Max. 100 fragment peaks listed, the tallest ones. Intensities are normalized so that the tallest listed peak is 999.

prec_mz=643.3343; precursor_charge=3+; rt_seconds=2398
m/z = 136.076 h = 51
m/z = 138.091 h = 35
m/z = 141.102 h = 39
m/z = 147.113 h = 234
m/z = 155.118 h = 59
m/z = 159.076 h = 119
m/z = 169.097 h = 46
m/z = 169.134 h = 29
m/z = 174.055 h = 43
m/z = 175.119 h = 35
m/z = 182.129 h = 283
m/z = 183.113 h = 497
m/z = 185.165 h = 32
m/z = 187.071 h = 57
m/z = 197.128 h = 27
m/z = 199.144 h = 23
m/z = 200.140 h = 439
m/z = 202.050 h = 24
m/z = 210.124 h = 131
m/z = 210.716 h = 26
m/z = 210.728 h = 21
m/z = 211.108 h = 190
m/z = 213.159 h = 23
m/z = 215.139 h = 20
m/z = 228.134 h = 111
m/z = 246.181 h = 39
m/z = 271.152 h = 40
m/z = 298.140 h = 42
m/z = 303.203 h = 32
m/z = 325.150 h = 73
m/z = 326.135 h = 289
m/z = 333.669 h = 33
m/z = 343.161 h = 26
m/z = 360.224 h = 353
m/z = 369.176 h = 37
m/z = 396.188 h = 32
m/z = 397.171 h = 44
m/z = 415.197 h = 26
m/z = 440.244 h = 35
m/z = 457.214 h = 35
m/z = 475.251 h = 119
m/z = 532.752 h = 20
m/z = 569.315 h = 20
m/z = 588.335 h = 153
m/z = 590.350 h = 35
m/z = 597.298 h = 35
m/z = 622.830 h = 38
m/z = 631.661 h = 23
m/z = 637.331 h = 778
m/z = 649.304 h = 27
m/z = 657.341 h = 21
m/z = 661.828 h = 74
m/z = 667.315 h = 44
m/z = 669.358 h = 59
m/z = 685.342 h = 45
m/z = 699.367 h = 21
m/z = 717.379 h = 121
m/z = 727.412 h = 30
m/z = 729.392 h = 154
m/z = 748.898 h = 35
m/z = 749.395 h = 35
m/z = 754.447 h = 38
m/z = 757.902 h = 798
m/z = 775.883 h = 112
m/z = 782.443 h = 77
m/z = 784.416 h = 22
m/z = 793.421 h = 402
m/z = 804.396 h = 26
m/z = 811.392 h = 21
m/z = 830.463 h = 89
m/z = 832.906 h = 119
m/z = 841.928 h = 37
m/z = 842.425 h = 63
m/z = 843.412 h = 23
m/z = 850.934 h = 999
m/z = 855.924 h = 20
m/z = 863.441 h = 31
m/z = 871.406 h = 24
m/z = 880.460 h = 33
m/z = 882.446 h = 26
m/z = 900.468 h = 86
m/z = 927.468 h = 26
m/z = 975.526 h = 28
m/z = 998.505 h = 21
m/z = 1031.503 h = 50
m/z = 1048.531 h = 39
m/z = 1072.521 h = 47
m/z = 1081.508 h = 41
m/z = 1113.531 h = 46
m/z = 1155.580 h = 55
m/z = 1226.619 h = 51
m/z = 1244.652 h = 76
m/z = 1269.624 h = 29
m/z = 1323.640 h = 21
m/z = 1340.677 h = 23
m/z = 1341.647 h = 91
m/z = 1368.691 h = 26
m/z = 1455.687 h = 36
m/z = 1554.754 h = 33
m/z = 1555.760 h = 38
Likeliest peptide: QVDAGGRPVW(diox)LEIDGGVK
ID confidence: 90%
Alternatives: none
Chemical formula: C84H134N24O28 | Calculated mass: 1926.9799 Da | Precursor error: +0.6 ppm | Share of listed intensity explained: 74% | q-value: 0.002 | Protein's organism: Cupriavidus necator | Residues whose order the peaks leave open: G6-R7, P8-V9
Marked peaks:
  147.113 y1 +K
  246.181 y2 +V
  303.203 y3 +G
  360.224 y4 +G
  475.251 y5 +D
  588.335 y6 +I
  717.379 y7 +E
  830.463 y8 +L
  1048.531 y9 +W(diox)
  1244.652 y11 +PV
  622.830 y11(2+)
  729.392 y13(2+) +GR
  757.902 y14(2+) +G
  793.421 y15(2+) +A
  850.934 y16(2+) +D
  900.468 y17(2+) +V
  228.134 b2 +QV
  343.161 b3 +D
  880.460 b9
  699.367 y7-18
  1031.503 y9-17
  748.898 y14-18(2+)
  749.395 y14-17(2+)
  784.416 y15-18(2+)
  841.928 y16-18(2+)
  842.425 y16-17(2+)
  210.124 b2-18
  211.108 b2-17
  325.150 b3-18
  326.135 b3-17
  396.188 b4-18
  397.171 b4-17
  667.315 b7-17
  333.669 b7-18(2+)
  863.441 b9-17
  1081.508 b10-17
  1323.640 b12-17
  661.828 b12-18(2+)
  775.883 b14-18(2+)
  804.396 b15-18(2+)
  832.906 b16-18(2+)
  882.446 b17-18(2+)
  200.140 a2
  637.331 parent-18(3+)
  159.076 internal DA-28
  169.134 internal PV-28
  187.071 internal DA
  197.128 internal PV
  271.152 internal GGR
  415.197 internal PVW(diox)

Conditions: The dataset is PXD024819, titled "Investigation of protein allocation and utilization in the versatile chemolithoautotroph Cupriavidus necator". Sample origin: Cupriavidus necator H16. Proteins were cut into peptides with trypsin. Spectra were acquired by HCD fragmentation; the instrument was Q Exactive HF.